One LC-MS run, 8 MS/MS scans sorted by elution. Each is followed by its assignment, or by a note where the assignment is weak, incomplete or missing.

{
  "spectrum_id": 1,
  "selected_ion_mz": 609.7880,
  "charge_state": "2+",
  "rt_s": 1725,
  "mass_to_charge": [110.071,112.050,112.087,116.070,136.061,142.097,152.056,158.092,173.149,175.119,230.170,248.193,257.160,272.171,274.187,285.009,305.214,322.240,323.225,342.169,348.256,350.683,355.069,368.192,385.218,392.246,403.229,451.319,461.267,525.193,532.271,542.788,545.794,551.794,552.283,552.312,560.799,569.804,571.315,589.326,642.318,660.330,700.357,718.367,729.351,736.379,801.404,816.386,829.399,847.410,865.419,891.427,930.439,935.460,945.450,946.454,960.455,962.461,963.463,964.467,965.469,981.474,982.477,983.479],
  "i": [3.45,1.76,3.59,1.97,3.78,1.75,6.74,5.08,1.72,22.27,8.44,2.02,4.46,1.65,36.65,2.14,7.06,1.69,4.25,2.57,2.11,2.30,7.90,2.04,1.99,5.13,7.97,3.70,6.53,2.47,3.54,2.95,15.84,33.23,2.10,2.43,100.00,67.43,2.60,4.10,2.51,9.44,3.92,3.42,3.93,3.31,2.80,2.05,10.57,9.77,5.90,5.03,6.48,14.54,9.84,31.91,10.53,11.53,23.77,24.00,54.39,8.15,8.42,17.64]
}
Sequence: (+304.21)-SS(+79.97)QEEVR
ID confidence: 98%
Assigned peaks: 112.087 Imm-R-NH3, 158.092 y1-NH3, 175.119 y1, 257.160 y2-NH3, 274.187 y2, 305.214 intact tag, 385.218 y3-H2O, 392.246 b1, 403.229 y3, 461.267 b2-H3PO4, 532.271 y4, 560.799 prec-H3PO4++, 589.326 b3-H3PO4, 642.318 y5-H2O, 660.330 y5, 718.367 b4-H3PO4, 729.351 y6-H3PO4, 847.410 b5-H3PO4

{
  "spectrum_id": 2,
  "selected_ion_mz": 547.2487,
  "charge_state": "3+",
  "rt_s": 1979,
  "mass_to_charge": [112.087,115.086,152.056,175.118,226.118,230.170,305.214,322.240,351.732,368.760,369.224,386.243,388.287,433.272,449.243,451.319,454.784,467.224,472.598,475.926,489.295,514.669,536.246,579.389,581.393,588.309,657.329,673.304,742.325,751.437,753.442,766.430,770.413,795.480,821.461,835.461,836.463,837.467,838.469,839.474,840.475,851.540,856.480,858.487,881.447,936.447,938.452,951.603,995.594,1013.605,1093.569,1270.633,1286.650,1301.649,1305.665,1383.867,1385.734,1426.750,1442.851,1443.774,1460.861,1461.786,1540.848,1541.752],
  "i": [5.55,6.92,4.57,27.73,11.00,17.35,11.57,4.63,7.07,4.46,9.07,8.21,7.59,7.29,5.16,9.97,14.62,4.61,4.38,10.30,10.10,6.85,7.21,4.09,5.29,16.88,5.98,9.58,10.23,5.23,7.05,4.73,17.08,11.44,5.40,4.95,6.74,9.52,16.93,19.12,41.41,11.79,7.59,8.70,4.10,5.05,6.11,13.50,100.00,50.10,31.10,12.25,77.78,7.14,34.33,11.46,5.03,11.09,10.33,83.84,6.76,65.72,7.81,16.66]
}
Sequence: (+304.21)-QLRS(+79.97)HS(+79.97)YER
ID confidence: 90%
Assigned peaks: 112.087 Imm-R-NH3, 175.118 y1, 305.214 intact tag, 351.732 b3++, 386.243 b4-H3PO4++, 433.272 b1, 467.224 y3, 536.246 y4-H3PO4, 673.304 y5-H3PO4

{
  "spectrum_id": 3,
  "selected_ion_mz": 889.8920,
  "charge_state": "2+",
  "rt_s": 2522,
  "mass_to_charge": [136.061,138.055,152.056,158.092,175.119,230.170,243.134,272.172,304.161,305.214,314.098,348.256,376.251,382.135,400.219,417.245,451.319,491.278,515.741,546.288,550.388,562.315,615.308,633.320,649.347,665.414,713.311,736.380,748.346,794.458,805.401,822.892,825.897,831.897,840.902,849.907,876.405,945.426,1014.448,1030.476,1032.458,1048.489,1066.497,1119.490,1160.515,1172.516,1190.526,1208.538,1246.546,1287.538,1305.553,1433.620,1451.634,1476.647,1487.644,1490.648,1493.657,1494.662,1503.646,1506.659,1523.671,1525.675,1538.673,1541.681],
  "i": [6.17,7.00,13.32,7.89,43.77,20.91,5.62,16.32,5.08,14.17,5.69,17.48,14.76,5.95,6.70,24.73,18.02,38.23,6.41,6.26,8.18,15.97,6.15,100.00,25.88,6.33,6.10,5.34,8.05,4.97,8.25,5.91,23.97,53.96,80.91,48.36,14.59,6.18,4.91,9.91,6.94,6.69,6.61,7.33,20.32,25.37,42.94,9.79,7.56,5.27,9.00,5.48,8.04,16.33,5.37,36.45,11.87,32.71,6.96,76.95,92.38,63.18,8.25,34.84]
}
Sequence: (+304.21)-ADASSS(+79.97)QDSELER
ID confidence: 98%
Assigned peaks: 158.092 y1-NH3, 175.119 y1, 243.134 EL internal, 304.161 y2, 305.214 intact tag, 348.256 a1, 376.251 b1, 400.219 y3-NH3, 417.245 y3, 491.278 b2, 546.288 y4, 562.315 b3, 615.308 y5-H2O, 633.320 y5, 649.347 b4, 736.380 b5, 748.346 y6, 805.401 b6-H3PO4, 840.902 prec-H3PO4++, 876.405 y7, 945.426 y8-H3PO4, 1032.458 y9-H3PO4, 1048.489 b8-H3PO4, 1119.490 y10-H3PO4, 1190.526 y11-H3PO4, 1305.553 y12-H3PO4

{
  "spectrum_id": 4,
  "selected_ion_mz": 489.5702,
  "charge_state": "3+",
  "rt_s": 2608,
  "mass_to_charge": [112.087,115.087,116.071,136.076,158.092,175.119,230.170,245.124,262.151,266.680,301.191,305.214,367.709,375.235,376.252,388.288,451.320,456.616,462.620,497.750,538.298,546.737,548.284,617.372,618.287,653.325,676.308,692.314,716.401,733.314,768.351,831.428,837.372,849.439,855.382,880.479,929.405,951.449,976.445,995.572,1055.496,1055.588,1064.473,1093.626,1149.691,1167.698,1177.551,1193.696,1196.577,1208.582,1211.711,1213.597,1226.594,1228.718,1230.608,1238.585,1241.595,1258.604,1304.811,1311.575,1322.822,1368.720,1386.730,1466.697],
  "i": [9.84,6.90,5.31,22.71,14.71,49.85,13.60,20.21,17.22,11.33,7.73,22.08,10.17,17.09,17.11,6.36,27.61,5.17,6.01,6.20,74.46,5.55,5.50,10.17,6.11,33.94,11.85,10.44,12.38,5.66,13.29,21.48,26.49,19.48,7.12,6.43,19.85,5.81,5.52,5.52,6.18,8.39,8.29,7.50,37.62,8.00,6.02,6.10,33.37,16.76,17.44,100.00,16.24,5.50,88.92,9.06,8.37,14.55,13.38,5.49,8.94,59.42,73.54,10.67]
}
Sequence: (+304.21)-ARS(+79.97)DDYLSR
ID confidence: 99%
Assigned peaks: 112.087 Imm-R-NH3, 136.076 Imm-Y, 158.092 y1-NH3, 175.119 y1, 245.124 y2-NH3, 262.151 y2, 266.680 b2++, 301.191 b3-H3PO4++, 305.214 intact tag, 375.235 y3, 376.252 b1, 497.750 b6-H3PO4++, 538.298 y4, 546.737 b6++, 653.325 y5, 716.401 b4-H3PO4, 768.351 y6, 831.428 b5-H3PO4, 837.372 y7-H3PO4, 929.405 b5, 1466.697 prec

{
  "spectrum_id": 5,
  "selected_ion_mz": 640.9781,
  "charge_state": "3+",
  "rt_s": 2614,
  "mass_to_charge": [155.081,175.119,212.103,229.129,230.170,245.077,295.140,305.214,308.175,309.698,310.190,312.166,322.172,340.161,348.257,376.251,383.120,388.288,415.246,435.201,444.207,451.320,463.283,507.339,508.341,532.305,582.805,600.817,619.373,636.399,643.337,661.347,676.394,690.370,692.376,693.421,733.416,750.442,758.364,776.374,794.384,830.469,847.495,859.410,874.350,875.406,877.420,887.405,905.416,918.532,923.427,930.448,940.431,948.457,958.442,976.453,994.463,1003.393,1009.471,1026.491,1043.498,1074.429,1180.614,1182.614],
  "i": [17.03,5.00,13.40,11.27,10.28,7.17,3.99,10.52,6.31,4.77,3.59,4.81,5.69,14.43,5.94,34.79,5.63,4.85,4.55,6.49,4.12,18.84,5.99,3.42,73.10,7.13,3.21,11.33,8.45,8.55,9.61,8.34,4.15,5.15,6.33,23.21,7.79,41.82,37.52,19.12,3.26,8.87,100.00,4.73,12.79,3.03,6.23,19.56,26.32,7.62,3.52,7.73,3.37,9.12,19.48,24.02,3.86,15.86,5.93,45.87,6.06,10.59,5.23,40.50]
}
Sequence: (+304.21)-ASS(+79.97)EDEAPGGQGK(+304.21)
ID confidence: 98%
Assigned peaks: 155.081 PG internal, 212.103 PGG internal, 245.077 ED internal, 305.214 intact tag, 310.190 y3-NH3++, 340.161 PGGQ internal, 348.257 a1, 376.251 b1, 451.320 y1, 463.283 b2, 508.341 y2, 532.305 b3-H3PO4, 619.373 y3-NH3, 636.399 y3, 661.347 b4-H3PO4, 676.394 y4-NH3, 693.421 y4, 733.416 y5-NH3, 750.442 y5, 776.374 b5-H3PO4, 830.469 y6-NH3, 847.495 y6, 874.350 b5, 905.416 b6-H3PO4, 918.532 y7, 976.453 b7-H3PO4, 1003.393 b6, 1074.429 b7

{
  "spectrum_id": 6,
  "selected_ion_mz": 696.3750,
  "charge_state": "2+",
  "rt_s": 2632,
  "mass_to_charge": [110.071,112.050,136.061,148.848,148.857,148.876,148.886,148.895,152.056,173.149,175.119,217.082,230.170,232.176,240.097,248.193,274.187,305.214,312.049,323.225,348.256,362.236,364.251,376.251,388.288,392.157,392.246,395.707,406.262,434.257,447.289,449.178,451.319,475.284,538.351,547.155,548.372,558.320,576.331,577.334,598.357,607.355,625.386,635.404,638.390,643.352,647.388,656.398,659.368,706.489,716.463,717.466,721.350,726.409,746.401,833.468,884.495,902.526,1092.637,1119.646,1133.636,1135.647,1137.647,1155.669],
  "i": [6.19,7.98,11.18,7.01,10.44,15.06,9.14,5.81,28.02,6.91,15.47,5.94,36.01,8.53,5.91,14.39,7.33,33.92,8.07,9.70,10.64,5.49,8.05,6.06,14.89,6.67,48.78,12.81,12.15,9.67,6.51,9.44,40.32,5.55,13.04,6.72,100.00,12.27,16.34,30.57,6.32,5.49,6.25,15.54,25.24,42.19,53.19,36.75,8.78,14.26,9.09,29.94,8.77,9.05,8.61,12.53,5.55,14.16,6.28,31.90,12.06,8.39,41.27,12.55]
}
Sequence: (+304.21)-SPST(+79.97)SPK(+304.21)
ID confidence: 80%
Competing matches: (+304.21)-SPSTS(+79.97)PK(+304.21) [10%]; (+304.21)-SPS(+79.97)TSPK(+304.21) [10%]
Too few site-determining ions to place the modification firmly.
Assigned peaks, assuming the first: 305.214 intact tag, 364.251 a1, 392.246 b1, 451.319 y1, 548.372 y2, 558.320 b3-H2O, 576.331 b3, 635.404 y3, 647.388 prec-H3PO4++, 659.368 b4-H3PO4, 746.401 b5-H3PO4, 902.526 y6-H3PO4

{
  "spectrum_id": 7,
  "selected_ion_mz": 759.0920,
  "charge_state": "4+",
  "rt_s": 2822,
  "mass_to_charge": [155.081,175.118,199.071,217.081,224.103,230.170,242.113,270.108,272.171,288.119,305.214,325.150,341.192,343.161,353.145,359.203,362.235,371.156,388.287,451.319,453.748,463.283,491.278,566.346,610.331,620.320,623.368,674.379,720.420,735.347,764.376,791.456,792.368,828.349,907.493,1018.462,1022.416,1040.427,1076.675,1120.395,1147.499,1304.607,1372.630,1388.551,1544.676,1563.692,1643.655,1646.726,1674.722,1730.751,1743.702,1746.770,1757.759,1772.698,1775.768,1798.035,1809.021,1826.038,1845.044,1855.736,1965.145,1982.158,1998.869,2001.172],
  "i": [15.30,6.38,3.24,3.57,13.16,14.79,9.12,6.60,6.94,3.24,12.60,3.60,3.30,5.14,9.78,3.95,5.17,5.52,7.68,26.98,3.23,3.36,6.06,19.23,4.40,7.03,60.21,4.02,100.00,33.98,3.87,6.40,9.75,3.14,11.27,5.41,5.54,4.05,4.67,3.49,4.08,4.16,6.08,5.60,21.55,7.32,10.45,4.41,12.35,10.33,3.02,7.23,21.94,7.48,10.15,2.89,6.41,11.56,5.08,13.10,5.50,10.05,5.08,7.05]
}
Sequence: (+304.21)-GEEDGPEERS(+79.97)GDETPGSEAPGDK(+304.21)
ID confidence: 60%
Competing matches: (+304.21)-GEEDGPEERSGDET(+79.97)PGSEAPGDK(+304.21) [25%]; (+304.21)-GEEDGPEERSGDETPGS(+79.97)EAPGDK(+304.21) [10%]
Too few site-determining ions to place the modification firmly.
Assigned peaks, assuming the first: 155.081 GP internal, 199.071 SE-H2O internal, 217.081 SE internal, 224.103 PGS-H2O internal, 242.113 PGS internal, 270.108 DGP internal, 288.119 SEA internal, 305.214 intact tag, 343.161 TPGS internal, 362.235 b1, 371.156 PGSE internal, 451.319 y1, 463.283 a2, 491.278 b2, 566.346 y2, 620.320 b3, 623.368 y3, 720.420 y4, 735.347 b4, 764.376 a5, 791.456 y5, 792.368 b5, 1018.462 b7, 1147.499 b8, 1372.630 b10-H3PO4, 1544.676 b12-H3PO4, 1730.751 y14, 1998.869 y16-NH3

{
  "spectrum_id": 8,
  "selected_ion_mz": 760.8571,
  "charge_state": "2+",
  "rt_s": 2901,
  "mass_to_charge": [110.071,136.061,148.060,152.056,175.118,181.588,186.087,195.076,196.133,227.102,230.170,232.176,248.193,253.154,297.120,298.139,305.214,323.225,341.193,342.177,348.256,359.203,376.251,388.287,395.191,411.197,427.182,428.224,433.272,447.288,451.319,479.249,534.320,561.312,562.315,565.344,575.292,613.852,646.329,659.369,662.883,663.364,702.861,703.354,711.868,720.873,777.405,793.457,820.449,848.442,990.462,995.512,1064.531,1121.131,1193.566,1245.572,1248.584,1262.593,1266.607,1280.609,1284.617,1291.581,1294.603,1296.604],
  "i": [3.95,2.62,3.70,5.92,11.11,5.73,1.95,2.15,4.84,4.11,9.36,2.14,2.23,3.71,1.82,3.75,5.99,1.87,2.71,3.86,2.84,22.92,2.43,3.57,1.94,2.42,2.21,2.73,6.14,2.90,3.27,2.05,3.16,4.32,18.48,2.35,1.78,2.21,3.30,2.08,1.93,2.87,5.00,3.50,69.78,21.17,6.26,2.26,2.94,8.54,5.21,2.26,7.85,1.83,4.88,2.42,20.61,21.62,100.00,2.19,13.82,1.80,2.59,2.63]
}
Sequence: (+304.21)-QTENAFS(+79.97)PSR
ID confidence: 99%
Assigned peaks: 175.118 y1, 305.214 intact tag, 341.193 y3-H2O, 342.177 y3-NH3, 359.203 y3, 428.224 y4-H3PO4, 433.272 b1, 534.320 b2, 575.292 y5-H3PO4, 646.329 b3-NH3, 663.364 b3, 711.868 prec-H3PO4++, 777.405 b4, 820.449 a5, 848.442 b5, 990.462 y9-H3PO4, 995.512 b6, 1064.531 b7-H3PO4

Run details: The sample analysed here came from Mus musculus. Experimental condition: material: chondrocytes; extract: phosphopeptide enriched (Fe-NTA); fraction: 09. Proteolysis: trypsin. The experiment used Orbitrap Fusion Lumos as its mass spectrometer.